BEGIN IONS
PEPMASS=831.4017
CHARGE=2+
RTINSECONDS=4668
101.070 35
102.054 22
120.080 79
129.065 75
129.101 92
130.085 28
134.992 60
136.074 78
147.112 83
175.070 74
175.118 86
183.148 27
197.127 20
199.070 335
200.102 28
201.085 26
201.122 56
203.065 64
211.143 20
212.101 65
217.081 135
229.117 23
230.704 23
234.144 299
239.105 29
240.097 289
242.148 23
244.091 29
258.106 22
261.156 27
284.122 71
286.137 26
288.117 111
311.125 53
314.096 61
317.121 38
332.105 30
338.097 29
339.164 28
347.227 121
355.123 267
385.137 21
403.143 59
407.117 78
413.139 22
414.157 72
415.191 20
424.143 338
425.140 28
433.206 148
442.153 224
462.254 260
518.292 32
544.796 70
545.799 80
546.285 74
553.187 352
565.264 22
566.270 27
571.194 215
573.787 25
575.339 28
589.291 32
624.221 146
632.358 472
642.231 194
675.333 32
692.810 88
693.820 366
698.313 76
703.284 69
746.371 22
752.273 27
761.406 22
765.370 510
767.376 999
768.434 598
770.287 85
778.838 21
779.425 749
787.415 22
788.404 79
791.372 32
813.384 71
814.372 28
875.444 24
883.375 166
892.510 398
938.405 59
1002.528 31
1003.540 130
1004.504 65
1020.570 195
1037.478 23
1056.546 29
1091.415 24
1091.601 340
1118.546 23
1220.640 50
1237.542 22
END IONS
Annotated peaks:
y1	147.112
y2	234.144
y3	347.227
y4	462.254
y5	575.339
y6	632.358
y7	779.425
y8	892.510
y9	1020.570
y10	1091.601
y11	1220.640
b2	240.097
b3	355.123
b4	442.153
b5	571.194
b6	642.231
b7	770.287
b8	883.375
y1-H2O	129.101
y1-NH3	130.085
y7-H2O	761.406
y9-NH3	1003.540
y14-NH3++	767.376
b3-NH3	338.097
b4-H2O	424.143
b5-H2O	553.187
b6-H2O	624.221
b7-H2O	752.273
a2	212.101
a4	414.157
internal-DS-CO	175.070
internal-SE-H2O	199.070
internal-AQ	200.102
internal-EA	201.085
internal-IS	201.122
internal-DS	203.065
internal-SE	217.081
internal-LD	229.117
internal-QI	242.148
internal-QD	244.091
internal-IF	261.156
internal-GLD	286.137
internal-SEA	288.117
internal-DSE-H2O	314.096
internal-DSE	332.105
internal-DSEA	403.143
internal-FGLD	433.206
imm(Q)	101.070
imm(E)	102.054
imm(F)	120.080
Call: [-17.0265]-QQDSEAQIFGLDISK
How sure: 0.99
PTMs: cyclisation to pyroglutamate on the N-terminus
Formula: C72H112N18O27
Precursor mass error: -3.4 ppm
Intensity explained: 70%
Bond coverage: 13 of 14
Protein: rRNA (Guanine-N1-)-methyltransferase (VC_2003, Q9KQJ5)
Observed mass: 1660.789 Da
Stretches of unproven order: Q1-Q2

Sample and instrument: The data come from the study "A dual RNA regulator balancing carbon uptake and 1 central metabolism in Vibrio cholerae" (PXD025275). The sample was obtained from Vibrio cholerae O1 biovar El Tor str. N16961. Sample conditions: material: cell lysate immunoprecipitate; genotype: wild type with empty vector control; treatment: anti-FLAG pull-down; medium: LB; time: mid-log phase. The proteins had been digested by trypsin. Note that the data were acquired on Q Exactive Plus with HCD fragmentation.